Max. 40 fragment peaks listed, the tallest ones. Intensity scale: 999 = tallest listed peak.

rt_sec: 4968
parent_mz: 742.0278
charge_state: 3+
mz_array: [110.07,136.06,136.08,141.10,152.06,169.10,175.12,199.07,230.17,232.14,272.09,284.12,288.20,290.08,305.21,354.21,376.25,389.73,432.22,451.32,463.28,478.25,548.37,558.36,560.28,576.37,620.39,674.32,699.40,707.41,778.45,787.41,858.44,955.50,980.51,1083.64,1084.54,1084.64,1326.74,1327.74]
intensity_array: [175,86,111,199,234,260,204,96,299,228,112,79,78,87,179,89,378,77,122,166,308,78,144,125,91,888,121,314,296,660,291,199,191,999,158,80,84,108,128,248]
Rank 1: (tmtpro)-ASIMASDC(cam)EPALNQAEGR
Posterior probability: 99%
Calculated monoisotopic mass: 2223.0585 Da; Precursor mass error: +1.4 ppm; Explained intensity: 71%; Bonds covered: 15 of 17; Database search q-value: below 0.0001; From protein: Neurochondrin (NCDN, Q9UBB6); Residues: 15-32; Protein's organism: Homo sapiens; Precursor neutral mass: 2223.062 Da; Stretches of unproven order: S6-D7, A15-E16
Explained peaks:
| m/z | ion |
|---|---|
| 141.10 | PA-CO internal |
| 169.10 | PA internal |
| 175.12 | y1 |
| 232.14 | y2 |
| 290.08 | C(cam)E internal |
| 305.21 | intact tag |
| 376.25 | b1 |
| 432.22 | y4 |
| 463.28 | b2 |
| 478.25 | y9++ |
| 548.37 | a3 |
| 558.36 | b3-H2O |
| 560.28 | y5 |
| 576.37 | b3 |
| 674.32 | y6 |
| 707.41 | b4 |
| 778.45 | b5 |
| 787.41 | y7 |
| 858.44 | y8 |
| 955.50 | y9 |
| 980.51 | b7 |
| 1084.54 | y10 |

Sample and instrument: The sample was taken from Homo sapiens. Digested with trypsin. Fragmentation was carried out by HCD, with Orbitrap Exploris 480 as the instrument.